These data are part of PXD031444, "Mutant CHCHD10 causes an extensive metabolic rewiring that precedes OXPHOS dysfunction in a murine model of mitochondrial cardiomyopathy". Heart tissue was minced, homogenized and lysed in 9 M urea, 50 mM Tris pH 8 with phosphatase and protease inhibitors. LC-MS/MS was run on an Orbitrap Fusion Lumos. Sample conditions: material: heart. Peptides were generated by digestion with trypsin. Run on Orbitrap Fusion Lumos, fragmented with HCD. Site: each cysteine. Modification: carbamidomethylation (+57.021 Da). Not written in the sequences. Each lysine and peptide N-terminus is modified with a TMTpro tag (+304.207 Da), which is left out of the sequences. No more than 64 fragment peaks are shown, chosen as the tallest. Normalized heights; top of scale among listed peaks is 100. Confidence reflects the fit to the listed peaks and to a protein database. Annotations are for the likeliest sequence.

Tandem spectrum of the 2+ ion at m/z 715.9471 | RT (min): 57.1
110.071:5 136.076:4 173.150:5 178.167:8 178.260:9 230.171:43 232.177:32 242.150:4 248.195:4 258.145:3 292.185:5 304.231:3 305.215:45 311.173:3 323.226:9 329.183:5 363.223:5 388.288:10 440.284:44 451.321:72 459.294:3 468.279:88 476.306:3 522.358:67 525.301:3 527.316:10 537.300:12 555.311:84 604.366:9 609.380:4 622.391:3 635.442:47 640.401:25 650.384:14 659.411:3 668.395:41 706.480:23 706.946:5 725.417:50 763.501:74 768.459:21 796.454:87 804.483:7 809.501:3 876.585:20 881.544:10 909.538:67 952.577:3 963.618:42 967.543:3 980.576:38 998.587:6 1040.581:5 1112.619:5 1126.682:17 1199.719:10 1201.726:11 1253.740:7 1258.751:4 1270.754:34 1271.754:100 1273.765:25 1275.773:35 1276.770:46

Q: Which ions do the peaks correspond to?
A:
451.321 → y1
522.358 → y2
635.442 → y3
706.480 → y4
763.501 → y5
876.585 → y6
963.618 → y7
468.279 → b1
555.311 → b2
668.395 → b3
725.417 → b4
796.454 → b5
909.538 → b6
980.576 → b7
537.300 → b2-18
650.384 → b3-18
440.284 → a1
527.316 → a2
640.401 → a3
768.459 → a5
881.544 → a6
952.577 → a7
706.946 → prec-18^2+
242.150 → internal IGA
258.145 → internal SIG
329.183 → internal SIGA
136.076 → imm(Y)
305.215 → cleaved tag

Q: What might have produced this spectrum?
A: YSIGALAK (prob. 99%)